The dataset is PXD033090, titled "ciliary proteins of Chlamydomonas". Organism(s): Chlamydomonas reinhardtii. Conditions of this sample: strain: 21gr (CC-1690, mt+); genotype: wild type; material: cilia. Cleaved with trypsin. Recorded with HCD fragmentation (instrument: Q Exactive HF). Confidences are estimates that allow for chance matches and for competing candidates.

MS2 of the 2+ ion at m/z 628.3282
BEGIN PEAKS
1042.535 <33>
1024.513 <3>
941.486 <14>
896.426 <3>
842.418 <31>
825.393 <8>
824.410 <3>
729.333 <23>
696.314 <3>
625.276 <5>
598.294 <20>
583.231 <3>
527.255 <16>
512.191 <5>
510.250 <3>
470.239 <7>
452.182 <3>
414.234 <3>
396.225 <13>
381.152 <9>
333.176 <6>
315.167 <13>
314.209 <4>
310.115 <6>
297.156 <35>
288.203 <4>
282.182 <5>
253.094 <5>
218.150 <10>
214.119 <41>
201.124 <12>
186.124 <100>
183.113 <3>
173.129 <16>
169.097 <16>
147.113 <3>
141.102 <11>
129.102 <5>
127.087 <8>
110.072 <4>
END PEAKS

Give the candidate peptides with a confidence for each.
NVTVLMAGHDAK
Reliability: firm

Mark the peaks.
186.12: a2, 214.12: b2, 297.16: b3-H2O, 1042.54: y10, 842.42: y8, 729.33: y7, 598.29: y6, 527.26: y5, 941.49: y9, 315.17: b3, 396.23: b4-H2O, 201.12: y2-NH3, 218.15: y2, 381.15: int AGHD, 825.39: y8-NH3, 470.24: y4, 333.18: y3, 310.12: int GHD, 129.10: y1-H2O, 253.09: int HD, 314.21: int TVL, 110.07: Imm-H, 824.41: y8-H2O, 147.11: y1, 414.23: b4

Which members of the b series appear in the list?
b2, b3 and b4.

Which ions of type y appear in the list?
y1, y2, y3, y4, y5, y6, y7, y8, y9 and y10.

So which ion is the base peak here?
m/z: 186.124 | Ion: a2 | Description: the first 2 residues (NV), charge 1+, minus CO